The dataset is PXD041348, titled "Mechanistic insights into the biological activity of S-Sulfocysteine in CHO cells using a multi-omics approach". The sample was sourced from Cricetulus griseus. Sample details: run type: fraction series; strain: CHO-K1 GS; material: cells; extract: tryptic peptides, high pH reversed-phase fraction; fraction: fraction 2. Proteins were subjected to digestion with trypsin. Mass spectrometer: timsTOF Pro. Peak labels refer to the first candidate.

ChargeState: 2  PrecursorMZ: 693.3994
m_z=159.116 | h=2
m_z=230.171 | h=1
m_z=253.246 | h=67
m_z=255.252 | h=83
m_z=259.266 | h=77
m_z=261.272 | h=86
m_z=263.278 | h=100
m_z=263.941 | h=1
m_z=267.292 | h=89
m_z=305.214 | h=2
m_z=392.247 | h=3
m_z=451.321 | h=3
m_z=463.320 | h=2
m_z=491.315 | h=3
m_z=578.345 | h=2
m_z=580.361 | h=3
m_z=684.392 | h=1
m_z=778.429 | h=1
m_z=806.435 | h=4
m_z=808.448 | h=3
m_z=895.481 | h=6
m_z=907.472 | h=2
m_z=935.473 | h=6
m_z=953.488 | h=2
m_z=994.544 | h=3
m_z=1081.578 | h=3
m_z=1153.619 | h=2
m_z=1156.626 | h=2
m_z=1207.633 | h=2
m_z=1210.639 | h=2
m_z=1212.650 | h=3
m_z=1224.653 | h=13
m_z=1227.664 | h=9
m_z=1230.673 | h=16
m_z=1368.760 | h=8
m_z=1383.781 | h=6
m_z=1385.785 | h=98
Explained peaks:
- 451.321: y1 +K[TMTpro]
- 580.361: y2 +E
- 808.448: y4 +NN
- 895.481: y5 +S
- 994.544: y6 +V
- 392.247: b1 +[TMTpro]-S
- 491.315: b2 +V
- 578.345: b3 +S
- 806.435: b5 +NN
- 935.473: b6 +E
- 463.320: a2
- 684.392: prec-H2O²⁺
- 1385.785: prec
- 305.214: whole tag
What it could be:
1. [TMTpro]-SVSNNEK[TMTpro], 0.80